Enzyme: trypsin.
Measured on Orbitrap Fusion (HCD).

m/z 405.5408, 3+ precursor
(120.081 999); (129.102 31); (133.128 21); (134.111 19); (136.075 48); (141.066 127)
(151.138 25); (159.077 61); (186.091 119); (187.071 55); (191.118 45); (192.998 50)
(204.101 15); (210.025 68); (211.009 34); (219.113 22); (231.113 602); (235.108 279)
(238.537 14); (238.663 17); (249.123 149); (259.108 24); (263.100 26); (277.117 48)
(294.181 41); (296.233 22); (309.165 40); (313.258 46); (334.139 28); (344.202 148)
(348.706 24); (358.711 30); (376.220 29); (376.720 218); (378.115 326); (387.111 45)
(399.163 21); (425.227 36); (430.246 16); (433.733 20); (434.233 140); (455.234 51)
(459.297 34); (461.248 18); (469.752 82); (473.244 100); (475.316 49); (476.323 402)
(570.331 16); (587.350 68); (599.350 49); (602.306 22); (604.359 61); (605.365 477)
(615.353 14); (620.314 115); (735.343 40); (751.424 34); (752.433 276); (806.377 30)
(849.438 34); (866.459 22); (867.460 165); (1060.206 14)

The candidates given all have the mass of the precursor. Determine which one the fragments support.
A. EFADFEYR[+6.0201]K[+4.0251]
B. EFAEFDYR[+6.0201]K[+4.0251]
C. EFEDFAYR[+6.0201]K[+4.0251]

A; EFADFEYR[+6.0201]K[+4.0251].

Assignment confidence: 99%
Labelled peaks: {"120.081": "Imm-F", "133.128": "y1-H2O", "134.111": "y1-NH3", "136.075": "Imm-Y", "151.138": "y1", "159.077": "internal AD-CO", "187.071": "internal AD", "191.118": "internal FA-CO", "219.113": "internal FA", "235.108": "internal DF-CO", "238.663": "y3++", "249.123": "a2", "259.108": "b2-H2O", "263.100": "internal DF", "277.117": "b2", "294.181": "y4-H2O++", "296.233": "y2-NH3", "313.258": "y2", "334.139": "internal FAD", "376.720": "y5++", "425.227": "y6-H2O++", "434.233": "y6++", "455.234": "internal EYR[+6.0201]", "459.297": "y3-NH3", "469.752": "y7++", "476.323": "y3", "587.350": "y4-H2O", "602.306": "internal FEYR[+6.0201]", "605.365": "y4", "752.433": "y5", "867.460": "y6"}